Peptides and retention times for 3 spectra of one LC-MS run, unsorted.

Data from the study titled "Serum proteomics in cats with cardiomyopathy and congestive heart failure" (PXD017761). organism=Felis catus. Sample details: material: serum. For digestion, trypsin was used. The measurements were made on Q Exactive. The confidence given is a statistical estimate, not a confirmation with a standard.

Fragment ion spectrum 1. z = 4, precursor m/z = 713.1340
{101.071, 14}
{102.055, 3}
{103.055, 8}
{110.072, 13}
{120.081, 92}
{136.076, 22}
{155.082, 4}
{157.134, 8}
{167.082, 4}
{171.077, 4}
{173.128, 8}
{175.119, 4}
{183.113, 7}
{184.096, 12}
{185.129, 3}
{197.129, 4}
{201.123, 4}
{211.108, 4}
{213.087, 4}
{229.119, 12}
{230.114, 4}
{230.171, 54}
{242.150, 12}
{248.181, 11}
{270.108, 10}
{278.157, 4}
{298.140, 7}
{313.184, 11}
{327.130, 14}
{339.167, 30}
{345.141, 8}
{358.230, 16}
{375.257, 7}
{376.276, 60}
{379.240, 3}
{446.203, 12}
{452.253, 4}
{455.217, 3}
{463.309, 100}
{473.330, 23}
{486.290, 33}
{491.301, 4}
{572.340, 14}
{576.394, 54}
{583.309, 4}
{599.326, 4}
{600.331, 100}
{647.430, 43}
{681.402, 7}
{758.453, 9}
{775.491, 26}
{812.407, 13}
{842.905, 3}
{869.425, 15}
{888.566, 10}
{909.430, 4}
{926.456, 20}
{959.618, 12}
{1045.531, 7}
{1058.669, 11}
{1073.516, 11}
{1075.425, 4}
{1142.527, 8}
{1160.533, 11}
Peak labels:
463.31 → y2
600.33 → b3
120.08 → Imm-F
376.28 → y1
230.17 → tag ion
576.39 → y3
647.43 → y4
486.29 → b2
775.49 → y5
926.46 → b7
358.23 → b1
869.43 → b6
572.34 → a3
327.13 → internal NPN[+0.9840]
101.07 → Imm-Q
812.41 → b5
959.62 → y7
242.15 → internal LQ
1073.52 → b8
1058.67 → y8
270.11 → internal PN[+0.9840]G
888.57 → y6
758.45 → y5-NH3
157.13 → internal AL-CO
345.14 → internal TQD
1142.53 → b9-H2O
173.13 → internal TV-CO
183.11 → internal TV-H2O
1045.53 → a8
230.11 → internal TQ
213.09 → internal PN[+0.9840]
201.12 → internal TV
583.31 → b3-NH3
909.43 → b7-NH3
185.13 → internal AL
379.24 → y5-H2O++
Peptide candidates: {"[+229.1629]-QQNPN[+0.9840]GGFSSTQDTVVALQALSK[+229.1629]": 0.98}
Elution time: 89.5 minutes

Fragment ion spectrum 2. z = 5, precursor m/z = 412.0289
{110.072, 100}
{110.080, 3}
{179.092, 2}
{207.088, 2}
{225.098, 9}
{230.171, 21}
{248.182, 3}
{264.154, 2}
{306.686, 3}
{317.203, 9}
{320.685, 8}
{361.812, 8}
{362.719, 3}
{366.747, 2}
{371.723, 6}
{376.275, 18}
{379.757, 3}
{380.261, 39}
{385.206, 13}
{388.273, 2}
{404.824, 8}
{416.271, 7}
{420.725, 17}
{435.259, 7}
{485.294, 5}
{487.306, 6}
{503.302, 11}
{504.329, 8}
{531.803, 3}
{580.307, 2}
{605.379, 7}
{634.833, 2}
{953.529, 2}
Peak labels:
110.07 → Imm-H
230.17 → tag ion
376.28 → y1
420.73 → b6++
385.21 → b5++
503.30 → b3
317.20 → b1
225.10 → internal SH
504.33 → y2
320.69 → b4++
605.38 → y3
416.27 → b2
487.31 → y2-NH3
371.72 → y4++
485.29 → b3-H2O
362.72 → y4-H2O++
953.53 → b7
580.31 → b9-H2O++
388.27 → a2
207.09 → internal SH-H2O
Peptide candidates: {"[+229.1629]-SVSHEALHSHHTQK[+229.1629]": 0.99}
Elution time: 38.0 minutes

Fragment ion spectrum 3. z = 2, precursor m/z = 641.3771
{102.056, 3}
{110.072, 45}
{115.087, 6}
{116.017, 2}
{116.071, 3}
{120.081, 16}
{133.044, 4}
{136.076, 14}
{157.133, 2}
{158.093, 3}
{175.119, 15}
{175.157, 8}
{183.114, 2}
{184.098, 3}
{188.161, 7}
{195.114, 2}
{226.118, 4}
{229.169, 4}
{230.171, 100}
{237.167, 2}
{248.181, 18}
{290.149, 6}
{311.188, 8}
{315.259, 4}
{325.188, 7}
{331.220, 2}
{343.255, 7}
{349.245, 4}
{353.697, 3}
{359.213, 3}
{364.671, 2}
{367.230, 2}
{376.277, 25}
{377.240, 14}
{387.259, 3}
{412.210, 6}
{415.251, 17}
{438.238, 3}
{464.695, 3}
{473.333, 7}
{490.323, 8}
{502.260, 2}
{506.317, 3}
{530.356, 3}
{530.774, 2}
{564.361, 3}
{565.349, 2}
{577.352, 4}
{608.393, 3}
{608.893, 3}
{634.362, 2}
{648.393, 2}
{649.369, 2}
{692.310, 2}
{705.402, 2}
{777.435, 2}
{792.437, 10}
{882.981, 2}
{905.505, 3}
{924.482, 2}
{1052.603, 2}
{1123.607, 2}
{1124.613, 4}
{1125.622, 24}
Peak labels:
230.17 → tag ion
376.28 → y1
120.08 → Imm-F
377.24 → b1
792.44 → y5
490.32 → b2
349.25 → a1
577.35 → b3
102.06 → Imm-E
905.51 → y6
705.40 → y4
634.36 → y3
777.44 → b5
648.39 → b4
Peptide candidates: {"[+229.1629]-FLSAEEK[+229.1629]": 0.99}
Elution time: 68.8 minutes